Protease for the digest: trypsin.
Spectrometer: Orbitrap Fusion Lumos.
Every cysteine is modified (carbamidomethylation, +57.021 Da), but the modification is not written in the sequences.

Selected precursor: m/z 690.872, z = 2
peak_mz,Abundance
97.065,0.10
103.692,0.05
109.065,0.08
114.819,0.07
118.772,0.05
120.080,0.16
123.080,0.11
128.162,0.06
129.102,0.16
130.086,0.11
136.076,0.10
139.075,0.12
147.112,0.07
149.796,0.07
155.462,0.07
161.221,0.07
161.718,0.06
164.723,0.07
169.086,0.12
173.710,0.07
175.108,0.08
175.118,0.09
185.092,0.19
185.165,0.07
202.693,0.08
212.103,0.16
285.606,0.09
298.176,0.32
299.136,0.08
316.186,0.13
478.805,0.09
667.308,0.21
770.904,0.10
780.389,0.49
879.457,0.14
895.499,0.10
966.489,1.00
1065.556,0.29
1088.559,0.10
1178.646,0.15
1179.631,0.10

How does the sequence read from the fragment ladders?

Precursor (2+) at m/z 690.872: neutral mass 1379.729 Da.

The y series is read from the C-terminus and starts from water plus a proton (19.018):
y1 175.118: +156.100 = R
y ion 667.308: +492.190 = an unresolved gap
y ion 780.389: +113.081 = L/I
y ion 879.457: +99.068 = V
y ion 966.489: +87.032 = S
y ion 1065.556: +99.067 = V
y ion 1178.646: +113.090 = L/I
Between the last y ion and the whole peptide (MH+): 202.09 = a gap that may be A + M, or T + T (this step gives no order)

Sequence with mass gaps: (202.09 Da)LVSVL(492.190 Da)R. Leu and Ile weigh the same, so both are written L.

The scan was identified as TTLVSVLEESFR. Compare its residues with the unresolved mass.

202.09 Da is TT, whose residues add up to 202.095.
492.190 Da is EESF, whose residues add up to 492.186.
Calculated mass 1379.730 Da; observed 1379.729 Da.

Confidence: confident
Peaks accounted for: 120.080 (immonium F) | 175.108 (a2) | 175.118 (y1) | 185.092 (b2-H2O) | 298.176 (b3-H2O) | 316.186 (b3) | 667.308 (y5) | 780.389 (y6) | 879.457 (y7) | 966.489 (y8) | 1065.556 (y9) | 1178.646 (y10)